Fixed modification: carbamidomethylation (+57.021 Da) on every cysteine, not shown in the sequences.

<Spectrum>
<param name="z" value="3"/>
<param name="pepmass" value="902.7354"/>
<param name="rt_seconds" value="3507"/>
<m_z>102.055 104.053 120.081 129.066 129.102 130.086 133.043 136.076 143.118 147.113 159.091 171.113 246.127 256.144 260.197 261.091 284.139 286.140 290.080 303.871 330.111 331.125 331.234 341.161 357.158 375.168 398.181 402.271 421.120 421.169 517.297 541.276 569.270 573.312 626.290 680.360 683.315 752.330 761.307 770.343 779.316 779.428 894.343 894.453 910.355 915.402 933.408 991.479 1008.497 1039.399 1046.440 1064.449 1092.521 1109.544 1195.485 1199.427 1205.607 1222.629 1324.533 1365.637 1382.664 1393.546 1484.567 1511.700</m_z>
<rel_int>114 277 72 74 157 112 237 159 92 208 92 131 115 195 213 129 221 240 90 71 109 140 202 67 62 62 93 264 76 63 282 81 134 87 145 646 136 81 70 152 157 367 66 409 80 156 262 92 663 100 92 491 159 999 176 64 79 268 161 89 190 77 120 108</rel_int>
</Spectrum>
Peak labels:
- imm(E), 102.055
- imm(M), 104.053
- y1-H2O, 129.102
- y1-NH3, 130.086
- imm(C(cam)), 133.043
- imm(Y), 136.076
- a2, 143.118
- y1, 147.113
- imm(W), 159.091
- b2, 171.113
- internal PW-CO, 256.144
- y2, 260.197
- internal ME, 261.091
- internal PW, 284.139
- b3, 286.140
- internal EC, 290.080
- internal TND, 331.125
- y3, 331.234
- internal PWG, 341.161
- internal CLT-H2O, 357.158
- internal CLT, 375.168
- internal PWGG, 398.181
- y4, 402.271
- internal MEC, 421.120
- internal YDAA, 421.169
- y5, 517.297
- a5, 541.276
- b5, 569.270
- b6, 626.290
- y6, 680.360
- b7, 683.315
- b8-H2O, 752.330
- b8, 770.343
- y7, 779.428
- y8, 894.453
- b9-H2O, 915.402
- b9, 933.408
- y9-NH3, 991.479
- y9, 1008.497
- b10-H2O, 1046.440
- b10, 1064.449
- y10-NH3, 1092.521
- y10, 1109.544
- b11, 1195.485
- y11-NH3, 1205.607
- y11, 1222.629
- b12, 1324.533
- y12-NH3, 1365.637
- y12, 1382.664
- b13, 1484.567
- y13, 1511.700
Rank 1: VADPWGGSYMMECLTNDVYDAALK
Confidence: high
Other candidates: nothing close
PTMs: only the fixed ones | Chemical formula: C118H176N28O39S3 | Precursor error: +1.2 ppm | Explained intensity: 90% | Cleavages seen: 21 of 23 | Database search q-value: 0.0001 | Observed mass: 2705.184 Da

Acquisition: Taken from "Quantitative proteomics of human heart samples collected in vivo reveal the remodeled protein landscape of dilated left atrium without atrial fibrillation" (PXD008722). The sample was taken from Homo sapiens. The sample: material: right atrium biopsy; clinical group: mitral valve regurgitation; fraction: 2. The digesting enzyme was trypsin. Instrument: Q Exactive (fragmentation by HCD).